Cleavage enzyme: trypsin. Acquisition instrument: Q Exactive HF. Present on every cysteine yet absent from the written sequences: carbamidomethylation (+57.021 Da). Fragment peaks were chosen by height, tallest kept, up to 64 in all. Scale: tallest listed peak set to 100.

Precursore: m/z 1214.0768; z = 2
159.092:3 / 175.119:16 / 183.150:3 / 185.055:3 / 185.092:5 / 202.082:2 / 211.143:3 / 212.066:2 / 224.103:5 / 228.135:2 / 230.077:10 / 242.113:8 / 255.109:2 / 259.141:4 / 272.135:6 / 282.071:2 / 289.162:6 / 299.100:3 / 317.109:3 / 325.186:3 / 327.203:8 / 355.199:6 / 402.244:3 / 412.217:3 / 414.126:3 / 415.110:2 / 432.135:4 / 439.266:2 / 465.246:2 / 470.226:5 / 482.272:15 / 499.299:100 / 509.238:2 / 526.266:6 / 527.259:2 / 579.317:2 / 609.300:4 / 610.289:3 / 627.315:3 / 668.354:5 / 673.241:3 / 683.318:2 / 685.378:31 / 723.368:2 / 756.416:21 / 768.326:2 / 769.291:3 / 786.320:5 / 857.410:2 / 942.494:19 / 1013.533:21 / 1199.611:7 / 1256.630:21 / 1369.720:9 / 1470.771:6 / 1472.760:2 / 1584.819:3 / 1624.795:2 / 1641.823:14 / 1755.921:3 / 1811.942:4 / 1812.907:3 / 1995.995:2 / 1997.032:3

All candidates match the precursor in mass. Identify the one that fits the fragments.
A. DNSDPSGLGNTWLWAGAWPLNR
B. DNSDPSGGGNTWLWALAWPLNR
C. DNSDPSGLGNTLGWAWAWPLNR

C

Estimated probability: 0.99
Ions assigned:
175.119  y1 +R
289.162  y2 +N
402.244  y3 +L
499.299  y4 +P
685.378  y5 +W
756.416  y6 +A
942.494  y7 +W
1013.533  y8 +A
1199.611  y9 +W
1256.630  y10 +G
1369.720  y11 +L
1470.771  y12 +T
1584.819  y13 +N
1641.823  y14 +G
1811.942  y16 +GL
230.077  b2 +DN
317.109  b3 +S
432.135  b4 +D
673.241  b7 +PSG
786.320  b8 +L
272.135  y2-NH3
482.272  y4-NH3
668.354  y5-NH3
1624.795  y14-NH3
212.066  b2-H2O
299.100  b3-H2O
414.126  b4-H2O
415.110  b4-NH3
769.291  b8-NH3
202.082  a2
183.150  int(PL-CO)
185.092  int(PS)
211.143  int(PL)
224.103  int(PSG-H2O)
228.135  int(LN)
242.113  int(PSG)
325.186  int(PLN)
355.199  int(PSGL)
412.217  int(PSGLG)
526.266  int(PSGLGN)
159.092  immonium W